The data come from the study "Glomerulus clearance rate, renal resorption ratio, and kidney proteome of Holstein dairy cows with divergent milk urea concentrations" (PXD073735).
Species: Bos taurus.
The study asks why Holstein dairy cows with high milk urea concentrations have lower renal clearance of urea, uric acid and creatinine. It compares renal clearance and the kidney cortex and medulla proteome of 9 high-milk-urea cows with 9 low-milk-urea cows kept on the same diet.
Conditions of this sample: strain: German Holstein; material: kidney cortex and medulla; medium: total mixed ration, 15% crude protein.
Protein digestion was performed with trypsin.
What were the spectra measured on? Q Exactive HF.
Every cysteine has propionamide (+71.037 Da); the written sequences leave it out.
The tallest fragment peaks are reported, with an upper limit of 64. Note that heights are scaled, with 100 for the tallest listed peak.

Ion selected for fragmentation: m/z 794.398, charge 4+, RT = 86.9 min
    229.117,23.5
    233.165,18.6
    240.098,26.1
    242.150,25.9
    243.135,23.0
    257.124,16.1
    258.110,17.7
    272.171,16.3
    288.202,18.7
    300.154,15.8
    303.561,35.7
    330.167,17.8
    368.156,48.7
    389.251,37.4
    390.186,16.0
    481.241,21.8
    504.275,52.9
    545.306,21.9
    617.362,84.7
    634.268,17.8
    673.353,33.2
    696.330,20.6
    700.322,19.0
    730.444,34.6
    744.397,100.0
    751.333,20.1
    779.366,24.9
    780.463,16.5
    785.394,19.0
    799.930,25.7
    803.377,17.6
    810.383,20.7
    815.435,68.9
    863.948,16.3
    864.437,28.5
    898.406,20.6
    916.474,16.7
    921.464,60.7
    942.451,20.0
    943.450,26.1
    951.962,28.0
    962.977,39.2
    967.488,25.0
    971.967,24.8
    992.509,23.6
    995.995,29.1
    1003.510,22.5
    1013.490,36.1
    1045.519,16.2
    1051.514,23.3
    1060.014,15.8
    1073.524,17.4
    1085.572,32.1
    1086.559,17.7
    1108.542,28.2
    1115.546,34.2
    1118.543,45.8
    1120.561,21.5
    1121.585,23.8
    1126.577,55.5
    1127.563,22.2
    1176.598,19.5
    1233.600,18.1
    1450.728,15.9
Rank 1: EQQLQSTLQQAQGFHSEIEDFLLDLTR
Confidence: very low
Measured neutral mass: 3173.563 Da
Fragment ions:
    229.117,23.5 <?>
    233.165,18.6 <?>
    240.098,26.1 <b(2)-H2O+>
    242.150,25.9 <?>
    243.135,23.0 <?>
    257.124,16.1 <int AQG>
    258.110,17.7 <b(2)+>
    272.171,16.3 <?>
    288.202,18.7 <?>
    300.154,15.8 <?>
    303.561,35.7 <?>
    330.167,17.8 <int SEI>
    368.156,48.7 <b(3)-H2O+>
    389.251,37.4 <y(3)+>
    390.186,16.0 <?>
    481.241,21.8 <b(4)-H2O+>
    504.275,52.9 <y(4)+>
    545.306,21.9 <?>
    617.362,84.7 <y(5)+>
    634.268,17.8 <?>
    673.353,33.2 <y(11)-H2O++>
    696.330,20.6 <b(6)-H2O+>
    700.322,19.0 <?>
    730.444,34.6 <y(6)+>
    744.397,100.0 <?>
    751.333,20.1 <?>
    779.366,24.9 <?>
    780.463,16.5 <?>
    785.394,19.0 <y(13)-H2O++>
    799.930,25.7 <?>
    803.377,17.6 <?>
    810.383,20.7 <?>
    815.435,68.9 <?>
    863.948,16.3 <?>
    864.437,28.5 <?>
    898.406,20.6 <?>
    916.474,16.7 <?>
    921.464,60.7 <?>
    942.451,20.0 <?>
    943.450,26.1 <?>
    951.962,28.0 <y(16)-NH3++>
    962.977,39.2 <?>
    967.488,25.0 <?>
    971.967,24.8 <?>
    992.509,23.6 <?>
    995.995,29.1 <y(17)++>
    1003.510,22.5 <?>
    1013.490,36.1 <?>
    1045.519,16.2 <?>
    1051.514,23.3 <y(18)-NH3++>
    1060.014,15.8 <y(18)++>
    1073.524,17.4 <?>
    1085.572,32.1 <?>
    1086.559,17.7 <?>
    1108.542,28.2 <?>
    1115.546,34.2 <y(19)-NH3++>
    1118.543,45.8 <?>
    1120.561,21.5 <?>
    1121.585,23.8 <y(9)+>
    1126.577,55.5 <?>
    1127.563,22.2 <?>
    1176.598,19.5 <?>
    1233.600,18.1 <?>
    1450.728,15.9 <y(12)+>